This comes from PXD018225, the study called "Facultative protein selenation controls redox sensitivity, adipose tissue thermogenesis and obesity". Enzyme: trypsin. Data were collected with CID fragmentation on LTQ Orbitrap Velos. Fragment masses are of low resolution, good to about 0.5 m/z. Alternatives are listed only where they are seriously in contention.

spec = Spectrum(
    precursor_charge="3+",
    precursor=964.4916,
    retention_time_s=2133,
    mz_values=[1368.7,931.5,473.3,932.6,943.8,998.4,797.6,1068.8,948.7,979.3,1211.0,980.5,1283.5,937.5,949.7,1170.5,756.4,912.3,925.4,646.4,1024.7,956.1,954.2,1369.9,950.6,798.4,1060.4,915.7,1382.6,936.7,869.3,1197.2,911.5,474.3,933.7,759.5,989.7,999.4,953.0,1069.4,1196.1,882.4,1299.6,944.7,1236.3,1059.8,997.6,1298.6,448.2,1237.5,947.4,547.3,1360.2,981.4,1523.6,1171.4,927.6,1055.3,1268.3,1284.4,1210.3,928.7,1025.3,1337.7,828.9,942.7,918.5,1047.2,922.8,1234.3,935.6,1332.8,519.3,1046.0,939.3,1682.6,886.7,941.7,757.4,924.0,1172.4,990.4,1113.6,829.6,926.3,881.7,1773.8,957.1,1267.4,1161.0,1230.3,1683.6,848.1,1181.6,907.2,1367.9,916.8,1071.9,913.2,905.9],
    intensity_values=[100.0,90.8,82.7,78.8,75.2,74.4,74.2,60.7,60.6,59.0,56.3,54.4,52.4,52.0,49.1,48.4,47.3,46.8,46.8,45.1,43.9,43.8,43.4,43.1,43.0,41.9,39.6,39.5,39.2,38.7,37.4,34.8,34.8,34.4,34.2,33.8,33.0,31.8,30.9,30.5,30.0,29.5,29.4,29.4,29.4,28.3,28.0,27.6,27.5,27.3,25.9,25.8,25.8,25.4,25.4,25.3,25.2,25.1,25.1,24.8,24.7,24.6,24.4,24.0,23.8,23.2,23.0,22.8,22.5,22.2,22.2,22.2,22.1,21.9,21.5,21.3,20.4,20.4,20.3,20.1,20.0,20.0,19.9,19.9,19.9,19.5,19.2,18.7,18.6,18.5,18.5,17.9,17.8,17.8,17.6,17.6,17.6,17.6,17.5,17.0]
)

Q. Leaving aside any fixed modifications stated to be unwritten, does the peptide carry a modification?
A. Yes, record a TMT 6/10/11-plex tag on the N-terminus, N-ethylmaleimide on C5, a TMT 6/10/11-plex tag on K9 and a TMT 6/10/11-plex tag on K19.

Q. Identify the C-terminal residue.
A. Lysine (K).

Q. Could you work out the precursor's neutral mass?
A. Multiplying (m/z − 1.00728) by 3 gives a neutral mass of 2890.453 Da.

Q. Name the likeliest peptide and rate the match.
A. [+229.1629]-EGGYC[+125.0477]DQEK[+229.1629]PASEGTPWPK[+229.1629]
Match probability: 0.98

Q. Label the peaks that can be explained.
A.
473.3	y2
797.6	b9 2+
1068.8	b15 2+
979.3	b6
756.4	y4
925.4	b12 2+
474.3	y2 isotope
989.7	b13 2+
1236.3	b8
1298.6	y10
1237.5	b8 isotope
1210.3	y16 2+ or b17 2+
828.9	y11 2+
757.4	y4 isotope
1113.6	y8-NH3
881.7	b11 2+
1267.4	y18 2+

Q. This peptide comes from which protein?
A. Protein HEXIM2 (Hexim2, Q3TVI4), residues 275 to 293.